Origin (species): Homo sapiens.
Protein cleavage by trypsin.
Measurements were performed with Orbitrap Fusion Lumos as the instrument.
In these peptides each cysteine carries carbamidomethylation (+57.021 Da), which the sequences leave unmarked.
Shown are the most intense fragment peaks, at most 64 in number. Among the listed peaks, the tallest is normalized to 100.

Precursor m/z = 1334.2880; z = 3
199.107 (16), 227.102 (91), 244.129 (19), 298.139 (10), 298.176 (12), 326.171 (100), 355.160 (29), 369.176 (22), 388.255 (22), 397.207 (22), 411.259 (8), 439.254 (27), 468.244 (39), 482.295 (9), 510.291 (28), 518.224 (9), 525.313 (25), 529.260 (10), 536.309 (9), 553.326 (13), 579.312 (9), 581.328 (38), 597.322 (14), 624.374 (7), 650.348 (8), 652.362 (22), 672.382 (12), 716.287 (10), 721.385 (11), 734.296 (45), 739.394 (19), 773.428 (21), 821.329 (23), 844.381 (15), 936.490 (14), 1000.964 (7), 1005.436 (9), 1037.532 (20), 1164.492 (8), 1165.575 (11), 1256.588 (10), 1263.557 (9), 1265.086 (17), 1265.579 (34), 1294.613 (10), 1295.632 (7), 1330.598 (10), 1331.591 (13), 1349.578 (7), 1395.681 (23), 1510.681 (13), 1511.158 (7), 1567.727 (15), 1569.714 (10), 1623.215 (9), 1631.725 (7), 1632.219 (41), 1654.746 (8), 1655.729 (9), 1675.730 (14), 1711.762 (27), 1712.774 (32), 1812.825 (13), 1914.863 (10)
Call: AAPEVLASPEQYTDPSSSAVSTTGSGDTEQTYTFHGALK, very strong
Modifications: none | Molecular formula: C172H262N44O66 | Theoretical neutral mass: 3999.8498 Da | Backbone bonds with an ion: 19 of 38 | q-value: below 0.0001 | Protein's organism: Homo sapiens | Residues whose order the peaks leave open: A1-E4, P9-D14, S16-V20, S21-T22, G26-D27, T28-Q30, G36-K39
Ion assignments: [(298.139, "int. APE"), (326.171, "int. PEV"), (355.160, "int. PEQ"), (369.176, "b4"), (388.255, "y4"), (397.207, "int. APEV"), (439.254, "int. PEVL"), (468.244, "b5"), (510.291, "int. PEVLA"), (518.224, "int. PEQY"), (525.313, "y5"), (529.260, "int. PSSSAV"), (581.328, "b6"), (597.322, "int. PEVLAS"), (652.362, "b7"), (672.382, "y6"), (721.385, "b8-H2O"), (734.296, "int. PEQYTD"), (739.394, "b8"), (773.428, "y7"), (936.490, "y8"), (1000.964, "y19++"), (1037.532, "y9"), (1256.588, "y25-NH3++"), (1265.086, "y25++"), (1265.579, "y25++ 13C"), (1395.681, "y12"), (1567.727, "y14"), (1569.714, "b15"), (1623.215, "y31-NH3++"), (1631.725, "y31++"), (1654.746, "y15"), (1711.762, "y16"), (1712.774, "y16 13C"), (1812.825, "y17")]